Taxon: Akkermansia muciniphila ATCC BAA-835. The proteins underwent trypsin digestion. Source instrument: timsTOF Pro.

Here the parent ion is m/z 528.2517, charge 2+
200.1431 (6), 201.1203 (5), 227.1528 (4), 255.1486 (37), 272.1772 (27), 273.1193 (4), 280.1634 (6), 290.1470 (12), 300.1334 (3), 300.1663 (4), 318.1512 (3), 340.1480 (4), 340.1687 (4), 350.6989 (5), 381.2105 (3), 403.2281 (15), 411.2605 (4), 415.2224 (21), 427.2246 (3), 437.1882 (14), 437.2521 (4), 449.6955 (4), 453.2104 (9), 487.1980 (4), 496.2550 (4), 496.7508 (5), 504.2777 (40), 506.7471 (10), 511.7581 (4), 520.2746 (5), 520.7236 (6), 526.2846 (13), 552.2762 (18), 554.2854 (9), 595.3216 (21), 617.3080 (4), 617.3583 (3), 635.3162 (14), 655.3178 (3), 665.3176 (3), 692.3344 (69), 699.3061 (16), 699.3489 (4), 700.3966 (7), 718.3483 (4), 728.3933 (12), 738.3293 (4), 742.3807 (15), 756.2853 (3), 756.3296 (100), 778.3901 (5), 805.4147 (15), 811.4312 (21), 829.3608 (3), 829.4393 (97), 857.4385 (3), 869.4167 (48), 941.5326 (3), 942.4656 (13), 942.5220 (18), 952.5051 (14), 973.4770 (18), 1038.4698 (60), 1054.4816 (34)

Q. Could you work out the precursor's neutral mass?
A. Subtract 1.00728 from the m/z and multiply the result by 2: 1054.489 Da.

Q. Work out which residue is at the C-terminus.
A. R = arginine.

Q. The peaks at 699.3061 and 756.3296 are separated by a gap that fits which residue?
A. The residue mass of glycine (G) is 57.0215, which matches the gap of 57.0235.

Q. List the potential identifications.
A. WLGM[Oxidation]VYDR [very strong]

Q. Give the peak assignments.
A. 290.1470 [y2], 453.2104 [y3], 552.2762 [y4], 699.3061 [y5], 756.3296 [y6], 869.4167 [y7], 300.1663 [b2], 273.1193 [y2-NH3], 635.3162 [y5-CH4SO], 692.3344 [y6-CH4SO], 738.3293 [y6-H2O], 805.4147 [y7-CH4SO], 272.1772 [a2], 496.2550 [prec-CH4SO++]

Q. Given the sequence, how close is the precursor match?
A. Calculation gives m/z 528.2526, hence an error of -1.7 ppm.